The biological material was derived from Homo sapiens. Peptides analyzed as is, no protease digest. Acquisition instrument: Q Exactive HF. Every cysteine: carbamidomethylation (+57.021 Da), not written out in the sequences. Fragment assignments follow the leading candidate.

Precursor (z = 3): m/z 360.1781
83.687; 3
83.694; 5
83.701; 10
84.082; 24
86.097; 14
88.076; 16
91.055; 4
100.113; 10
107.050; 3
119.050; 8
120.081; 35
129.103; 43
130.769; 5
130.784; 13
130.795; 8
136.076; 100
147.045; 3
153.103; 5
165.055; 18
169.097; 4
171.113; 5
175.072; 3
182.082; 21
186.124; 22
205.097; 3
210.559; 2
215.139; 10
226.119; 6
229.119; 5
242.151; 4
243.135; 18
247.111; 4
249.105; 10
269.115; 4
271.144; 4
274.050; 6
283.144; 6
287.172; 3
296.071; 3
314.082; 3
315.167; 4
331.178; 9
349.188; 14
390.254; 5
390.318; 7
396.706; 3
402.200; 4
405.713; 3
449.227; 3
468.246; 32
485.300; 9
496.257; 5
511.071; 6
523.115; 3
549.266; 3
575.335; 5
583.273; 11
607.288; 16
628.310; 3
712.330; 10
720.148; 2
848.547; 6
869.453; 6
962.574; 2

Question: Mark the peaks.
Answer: 84.082: imm(K-NH3), 120.081: imm(F), 136.076: imm(Y), 169.097: b2-NH3, 182.082: y1, 186.124: b2, 269.115: y2, 287.172: int. KAS, 315.167: int. DKA, 331.178: b3-H2O, 349.188: b3, 396.706: b7-H2O^2, 402.200: int. DKAS, 405.713: b7^2, 449.227: b8^2, 468.246: y4, 496.257: b4, 583.273: y5, 712.330: y6-H2O

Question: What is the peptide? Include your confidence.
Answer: GKYFDKASY
ID confidence: 0.99
Not ruled out: none

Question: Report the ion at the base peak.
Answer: At m/z 136.076: imm(Y), corresponding to the immonium ion of tyrosine.

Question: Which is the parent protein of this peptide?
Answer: Transketolase (TKT, P29401), residues 139 to 147.

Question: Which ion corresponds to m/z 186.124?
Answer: At m/z 186.124: b2, corresponding to the first 2 residues (GK), charge 1+.